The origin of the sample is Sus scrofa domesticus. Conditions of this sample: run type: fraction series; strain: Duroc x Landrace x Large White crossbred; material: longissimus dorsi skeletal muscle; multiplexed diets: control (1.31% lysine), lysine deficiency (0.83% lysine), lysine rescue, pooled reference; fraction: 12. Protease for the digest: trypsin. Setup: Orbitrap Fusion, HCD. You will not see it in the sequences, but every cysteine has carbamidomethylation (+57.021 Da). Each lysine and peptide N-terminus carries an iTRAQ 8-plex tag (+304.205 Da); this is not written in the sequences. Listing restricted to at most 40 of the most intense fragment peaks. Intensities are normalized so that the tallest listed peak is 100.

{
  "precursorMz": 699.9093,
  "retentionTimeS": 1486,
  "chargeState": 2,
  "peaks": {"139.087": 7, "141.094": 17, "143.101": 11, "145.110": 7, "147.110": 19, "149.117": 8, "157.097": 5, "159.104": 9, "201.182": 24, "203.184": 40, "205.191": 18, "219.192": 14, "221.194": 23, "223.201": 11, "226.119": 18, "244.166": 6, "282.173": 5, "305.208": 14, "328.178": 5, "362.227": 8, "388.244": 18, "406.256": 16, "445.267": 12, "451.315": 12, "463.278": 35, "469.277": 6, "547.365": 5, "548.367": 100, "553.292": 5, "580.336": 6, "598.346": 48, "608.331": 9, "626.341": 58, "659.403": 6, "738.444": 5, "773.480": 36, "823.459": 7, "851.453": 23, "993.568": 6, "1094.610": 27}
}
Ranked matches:
#1 TGYPQPK, probability 0.98
Modified residues: only the fixed ones
Molecular formula: C50[13C]14H103N15[15N]2O17
Theoretical neutral mass: 1397.8128 Da
Precursor error: -6.3 ppm
Share of listed intensity explained: 56%
Bond coverage: 5 of 6
Precursor neutral mass: 1397.804 Da
Cleavage: one end was not made by the enzyme
Fragment assignments:
548.367	y2
626.341	b3
598.346	a3
773.480	y4
463.278	b2
851.453	b5
226.119	internal-PQ
406.256	b1
305.208	tag ion
451.315	y1
445.267	b2-H2O
608.331	b3-H2O
823.459	a5
993.568	y6
659.403	y3-NH3